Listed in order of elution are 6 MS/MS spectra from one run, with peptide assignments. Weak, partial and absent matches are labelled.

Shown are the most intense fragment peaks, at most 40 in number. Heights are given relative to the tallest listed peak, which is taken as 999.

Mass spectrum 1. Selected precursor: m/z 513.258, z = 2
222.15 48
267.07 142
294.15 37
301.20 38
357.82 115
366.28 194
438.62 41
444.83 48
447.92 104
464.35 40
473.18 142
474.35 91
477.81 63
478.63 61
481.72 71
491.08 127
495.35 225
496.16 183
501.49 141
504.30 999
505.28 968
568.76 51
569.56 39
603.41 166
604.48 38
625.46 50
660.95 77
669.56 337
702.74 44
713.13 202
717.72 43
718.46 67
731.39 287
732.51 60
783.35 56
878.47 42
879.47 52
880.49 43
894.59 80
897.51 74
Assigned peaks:
  267.07 a2
  366.28 y6 2+
  447.92 y7 2+
  504.30 precursor-H2O 2+
  603.41 y5
  604.48 y5 isotope
  731.39 y6
  732.51 y6 isotope
  879.47 b7
  894.59 y7
Candidate: MYKENNVK
Match probability: 90%
Modifications: none

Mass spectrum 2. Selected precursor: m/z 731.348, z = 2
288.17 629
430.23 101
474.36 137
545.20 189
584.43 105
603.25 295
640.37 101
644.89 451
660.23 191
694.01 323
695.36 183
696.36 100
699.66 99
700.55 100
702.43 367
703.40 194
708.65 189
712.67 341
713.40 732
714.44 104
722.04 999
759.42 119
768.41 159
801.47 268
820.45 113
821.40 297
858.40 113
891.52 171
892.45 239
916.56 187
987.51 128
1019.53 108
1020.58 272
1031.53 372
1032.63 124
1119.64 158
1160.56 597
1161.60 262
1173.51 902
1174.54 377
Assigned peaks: nothing assigned
Candidate: no confident match

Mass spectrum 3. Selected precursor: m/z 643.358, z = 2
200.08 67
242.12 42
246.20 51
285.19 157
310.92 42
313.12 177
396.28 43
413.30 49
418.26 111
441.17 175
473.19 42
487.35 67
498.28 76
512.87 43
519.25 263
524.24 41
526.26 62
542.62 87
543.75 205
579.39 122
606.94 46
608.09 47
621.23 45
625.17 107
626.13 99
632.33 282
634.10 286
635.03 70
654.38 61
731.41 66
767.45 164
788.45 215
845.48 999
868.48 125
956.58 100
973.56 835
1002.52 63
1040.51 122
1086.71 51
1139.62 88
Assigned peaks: nothing assigned
Candidate: none found

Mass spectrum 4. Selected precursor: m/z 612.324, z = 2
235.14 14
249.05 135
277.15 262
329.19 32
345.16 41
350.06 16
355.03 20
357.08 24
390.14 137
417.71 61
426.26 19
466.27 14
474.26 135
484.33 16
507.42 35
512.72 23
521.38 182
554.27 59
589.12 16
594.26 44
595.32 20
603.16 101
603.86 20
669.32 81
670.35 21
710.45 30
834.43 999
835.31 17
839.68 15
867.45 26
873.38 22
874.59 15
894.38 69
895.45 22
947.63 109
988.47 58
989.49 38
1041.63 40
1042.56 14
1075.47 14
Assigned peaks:
  249.05 a2
  277.15 b2
  390.14 b3
  417.71 y7 2+
  474.26 y8 2+
  507.42 y4-NH3
  603.16 precursor-H2O 2+
  834.43 y7
  835.31 y7 isotope
  947.63 y8
Candidate: YLIPVNGEYR
Match probability: 40%

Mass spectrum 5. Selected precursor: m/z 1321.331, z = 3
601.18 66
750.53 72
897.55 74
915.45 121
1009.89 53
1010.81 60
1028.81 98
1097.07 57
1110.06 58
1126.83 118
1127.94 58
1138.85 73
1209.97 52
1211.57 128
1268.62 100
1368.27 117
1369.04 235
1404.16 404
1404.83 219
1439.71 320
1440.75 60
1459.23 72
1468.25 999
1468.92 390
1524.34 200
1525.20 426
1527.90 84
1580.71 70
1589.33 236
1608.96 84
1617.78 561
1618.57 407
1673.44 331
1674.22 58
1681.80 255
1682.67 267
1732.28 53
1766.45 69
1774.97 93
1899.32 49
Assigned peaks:
  897.55 b9-H2O
  915.45 b9
  1028.81 b10
  1126.83 y12
  1127.94 y12 isotope
  1138.85 b12-H2O
  1268.62 y23 2+
  1368.27 y25 2+
  1404.16 y26 2+
  1439.71 y27 2+
  1524.34 y29 2+
  1527.90 y15
  1617.78 y31 2+
  1681.80 y32 2+
Candidate: TALESVQGEIGAASLDEVMYAWLYTHPAGIMPIVGSGK
Match probability: 75%
Alternative assignments: TALESVQGEIGAASLDEVM(ox)YAWLFTHPAGIMPIVGSGK (confidence 15%)

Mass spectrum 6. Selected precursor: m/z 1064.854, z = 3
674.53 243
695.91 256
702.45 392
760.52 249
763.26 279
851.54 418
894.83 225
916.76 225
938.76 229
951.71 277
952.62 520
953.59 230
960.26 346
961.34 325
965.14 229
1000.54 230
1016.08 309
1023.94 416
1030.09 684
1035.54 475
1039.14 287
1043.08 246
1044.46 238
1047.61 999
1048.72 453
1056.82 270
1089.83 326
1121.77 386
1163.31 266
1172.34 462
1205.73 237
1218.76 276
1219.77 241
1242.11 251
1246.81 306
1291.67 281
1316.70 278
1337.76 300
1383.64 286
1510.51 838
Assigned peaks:
  702.45 y6
  894.83 y15 2+
  1044.46 y18 2+
  1089.83 y9
  1218.76 y10
  1219.77 y10 isotope
  1316.70 b13-NH3
Candidate: YLLANGLGSDTDIAVQDDIEEEESLDIVR
Match probability: 55%

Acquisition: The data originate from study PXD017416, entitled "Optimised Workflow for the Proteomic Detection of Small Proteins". The specimen is from Bacillus subtilis subsp. subtilis str. 168. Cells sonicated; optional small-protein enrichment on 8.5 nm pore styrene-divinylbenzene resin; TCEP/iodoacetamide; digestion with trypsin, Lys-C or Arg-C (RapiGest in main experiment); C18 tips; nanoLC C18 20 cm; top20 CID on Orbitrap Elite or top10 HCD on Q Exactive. The sample: strain: 168 trp+; material: cells; extract: trypsin digest; method: LTQ Orbitrap Elite, CID. Proteolysis was carried out with trypsin. How were the ions fragmented? By CID. The fragment scans are low resolution (about ±0.5 m/z).